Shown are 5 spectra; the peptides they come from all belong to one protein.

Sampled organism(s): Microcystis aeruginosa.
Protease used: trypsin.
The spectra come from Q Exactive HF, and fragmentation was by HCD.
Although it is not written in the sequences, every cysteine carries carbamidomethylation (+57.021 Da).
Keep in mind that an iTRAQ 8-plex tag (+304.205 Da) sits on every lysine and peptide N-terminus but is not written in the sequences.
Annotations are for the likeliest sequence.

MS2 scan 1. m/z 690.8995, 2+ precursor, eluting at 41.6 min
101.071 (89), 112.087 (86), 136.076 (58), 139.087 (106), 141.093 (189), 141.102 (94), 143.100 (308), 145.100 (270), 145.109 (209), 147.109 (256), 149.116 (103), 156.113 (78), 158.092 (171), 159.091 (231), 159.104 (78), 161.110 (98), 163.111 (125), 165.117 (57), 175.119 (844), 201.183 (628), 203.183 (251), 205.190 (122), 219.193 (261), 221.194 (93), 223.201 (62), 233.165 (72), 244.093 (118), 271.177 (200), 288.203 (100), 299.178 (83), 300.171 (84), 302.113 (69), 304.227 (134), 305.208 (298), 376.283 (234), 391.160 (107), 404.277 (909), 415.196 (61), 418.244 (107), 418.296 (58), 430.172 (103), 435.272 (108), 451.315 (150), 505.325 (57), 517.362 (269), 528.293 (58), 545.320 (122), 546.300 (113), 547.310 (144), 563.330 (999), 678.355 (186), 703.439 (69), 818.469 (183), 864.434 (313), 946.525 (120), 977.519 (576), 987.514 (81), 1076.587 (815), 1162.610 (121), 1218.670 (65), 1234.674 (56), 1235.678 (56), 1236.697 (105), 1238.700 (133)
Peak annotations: y(1)+ 175.119; y(2)+ 288.203; y(3)+ 435.272; y(4)+ 563.330; y(5)+ 678.355; y(6)+ 864.434; y(7)+ 977.519; b(1)+ 404.277; b(2)+ 517.362; b(3)+ 703.439; b(4)+ 818.469; b(5)+ 946.525; y(1)-NH3+ 158.092; y(2)-NH3+ 271.177; y(3)-NH3+ 418.244; y(4)-H2O+ 545.320; y(4)-NH3+ 546.300; b(6)-NH3+ 1076.587; a(1)+ 376.283; internal DQ 244.093; internal LW 300.171; internal WD 302.113; internal DQF 391.160; internal LWD 415.196; internal WDQ 430.172; Imm-Q 101.071; Imm-R-NH3 112.087; Imm-W 159.091
ID: VLWDQFLR
Probability: 99%

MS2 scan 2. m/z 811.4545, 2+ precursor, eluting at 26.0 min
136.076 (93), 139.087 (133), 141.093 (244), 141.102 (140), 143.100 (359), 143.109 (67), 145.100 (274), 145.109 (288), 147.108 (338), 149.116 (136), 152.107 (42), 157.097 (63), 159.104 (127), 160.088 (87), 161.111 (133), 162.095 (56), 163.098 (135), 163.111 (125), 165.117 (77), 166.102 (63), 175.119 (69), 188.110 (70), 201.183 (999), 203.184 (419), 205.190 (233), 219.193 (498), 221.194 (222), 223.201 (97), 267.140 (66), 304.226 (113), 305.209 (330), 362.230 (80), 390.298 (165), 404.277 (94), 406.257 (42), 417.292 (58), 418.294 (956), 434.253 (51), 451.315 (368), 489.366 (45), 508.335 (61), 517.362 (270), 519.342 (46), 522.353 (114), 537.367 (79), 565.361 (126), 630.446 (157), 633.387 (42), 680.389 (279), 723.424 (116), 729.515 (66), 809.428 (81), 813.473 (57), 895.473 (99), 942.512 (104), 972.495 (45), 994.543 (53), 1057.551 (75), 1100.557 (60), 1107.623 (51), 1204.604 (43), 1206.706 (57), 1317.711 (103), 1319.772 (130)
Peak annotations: y(1)+ 451.315; y(2)+ 522.353; y(4)+ 813.473; y(5)+ 942.512; y(6)+ 1057.551; y(7)+ 1204.604; b(1)+ 418.294; b(2)+ 565.361; b(3)+ 680.389; b(4)+ 809.428; b(5)+ 972.495; b(6)+ 1100.557; y(3)-NH3+ 633.387; a(1)+ 390.298; a(2)+ 537.367; Imm-Y 136.076; tag ion 305.209
ID: LFN[+0.9840]EYQAK
Probability: 99%

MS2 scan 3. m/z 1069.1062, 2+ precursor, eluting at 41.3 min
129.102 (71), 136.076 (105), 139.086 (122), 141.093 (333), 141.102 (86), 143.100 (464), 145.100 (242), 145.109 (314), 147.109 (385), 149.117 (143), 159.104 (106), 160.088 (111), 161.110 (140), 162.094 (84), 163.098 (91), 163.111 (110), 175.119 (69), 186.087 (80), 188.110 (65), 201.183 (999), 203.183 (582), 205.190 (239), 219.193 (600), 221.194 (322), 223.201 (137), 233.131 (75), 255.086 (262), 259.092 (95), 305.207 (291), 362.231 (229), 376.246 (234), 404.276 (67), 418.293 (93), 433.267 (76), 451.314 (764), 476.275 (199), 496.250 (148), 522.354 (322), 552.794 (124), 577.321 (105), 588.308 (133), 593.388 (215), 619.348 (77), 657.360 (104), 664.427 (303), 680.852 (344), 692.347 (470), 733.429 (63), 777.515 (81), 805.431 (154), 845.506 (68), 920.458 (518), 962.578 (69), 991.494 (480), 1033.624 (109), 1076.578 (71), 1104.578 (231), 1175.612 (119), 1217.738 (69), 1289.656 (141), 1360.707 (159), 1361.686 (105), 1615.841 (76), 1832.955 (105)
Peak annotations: y(1)+ 451.314; y(2)+ 522.354; y(3)+ 593.388; y(4)+ 664.427; y(5)+ 777.515; y(8)+ 1033.624; y(10)+ 1217.738; b(1)+ 362.231; b(2)+ 476.275; b(3)+ 577.321; b(4)+ 692.347; b(5)+ 805.431; b(6)+ 920.458; b(7)+ 991.494; b(8)+ 1104.578; b(9)+ 1175.612; b(10)+ 1289.656; b(14)+ 1615.841; a(8)+ 1076.578
ID: GNTDLDAIANAIAAAK
Probability: 99%

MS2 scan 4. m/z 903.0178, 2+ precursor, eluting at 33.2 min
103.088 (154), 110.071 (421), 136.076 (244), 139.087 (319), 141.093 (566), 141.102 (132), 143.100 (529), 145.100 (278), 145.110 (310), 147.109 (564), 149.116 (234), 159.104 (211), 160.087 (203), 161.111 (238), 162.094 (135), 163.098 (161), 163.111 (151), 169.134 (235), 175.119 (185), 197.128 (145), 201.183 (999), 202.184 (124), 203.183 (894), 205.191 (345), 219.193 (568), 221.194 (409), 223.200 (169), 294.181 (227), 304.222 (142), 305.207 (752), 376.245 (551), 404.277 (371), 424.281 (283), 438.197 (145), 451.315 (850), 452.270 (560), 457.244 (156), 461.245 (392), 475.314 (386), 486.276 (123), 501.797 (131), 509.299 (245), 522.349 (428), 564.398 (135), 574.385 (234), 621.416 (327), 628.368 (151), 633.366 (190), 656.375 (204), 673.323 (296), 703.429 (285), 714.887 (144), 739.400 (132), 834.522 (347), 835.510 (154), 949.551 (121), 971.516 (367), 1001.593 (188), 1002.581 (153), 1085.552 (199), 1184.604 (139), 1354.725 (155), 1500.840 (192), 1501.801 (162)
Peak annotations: y(1)+ 451.315; y(2)+ 522.349; y(3)+ 621.416; y(5)+ 834.522; y(6)+ 949.551; b(1)+ 452.270; b(2)+ 509.299; b(3)+ 656.375; b(6)+ 971.516; b(7)+ 1085.552; b(8)+ 1184.604; b(10)+ 1354.725; b(4)-H2O+ 739.400; a(1)+ 424.281; a(3)+ 628.368
ID: FGFTVN[+0.9840]NVVAK
Probability: 95%

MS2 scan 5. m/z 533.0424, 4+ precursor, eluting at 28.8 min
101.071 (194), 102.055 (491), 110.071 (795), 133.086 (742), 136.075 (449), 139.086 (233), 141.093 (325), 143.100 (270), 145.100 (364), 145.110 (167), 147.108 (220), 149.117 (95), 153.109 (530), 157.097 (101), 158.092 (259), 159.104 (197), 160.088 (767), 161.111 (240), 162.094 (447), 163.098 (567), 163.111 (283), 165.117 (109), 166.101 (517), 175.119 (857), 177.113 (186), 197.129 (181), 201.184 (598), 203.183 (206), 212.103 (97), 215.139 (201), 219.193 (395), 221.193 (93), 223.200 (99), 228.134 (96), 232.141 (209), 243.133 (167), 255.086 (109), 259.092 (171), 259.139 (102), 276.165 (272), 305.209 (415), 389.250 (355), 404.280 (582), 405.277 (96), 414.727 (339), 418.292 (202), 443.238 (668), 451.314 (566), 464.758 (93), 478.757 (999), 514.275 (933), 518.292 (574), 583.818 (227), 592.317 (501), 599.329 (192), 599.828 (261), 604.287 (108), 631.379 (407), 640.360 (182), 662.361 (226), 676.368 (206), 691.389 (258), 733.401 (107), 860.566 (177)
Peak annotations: y(1)+ 175.119; y(2)+ 276.165; y(3)+ 389.250; y(4)+ 518.292; y(5)+ 631.379; b(3)+ 592.317; b(4)+ 691.389; b(5)++ 414.727; b(6)++ 443.238; b(7)++ 478.757; b(8)++ 514.275; b(10)++ 599.329; y(1)-NH3+ 158.092; y(2)-NH3+ 259.139; b(12)-H2O++ 676.368; Imm-E 102.055; Imm-H 110.071; tag ion 305.209; b(10)++ iso1 599.828
ID: TADVHGAALGATEIELTR
Probability: 99%

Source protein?
Transketolase (MAE_14970, B0JUD1).

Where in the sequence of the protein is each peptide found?
VLWDQFLR (44-51), GNTDLDAIANAIAAAK (224-239), TADVHGAALGATEIELTR (264-281), LFNEYQAK (318-325), FGFTVNNVVAK (652-662).

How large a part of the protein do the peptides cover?
Covered: 61 of 668 residues = 9%.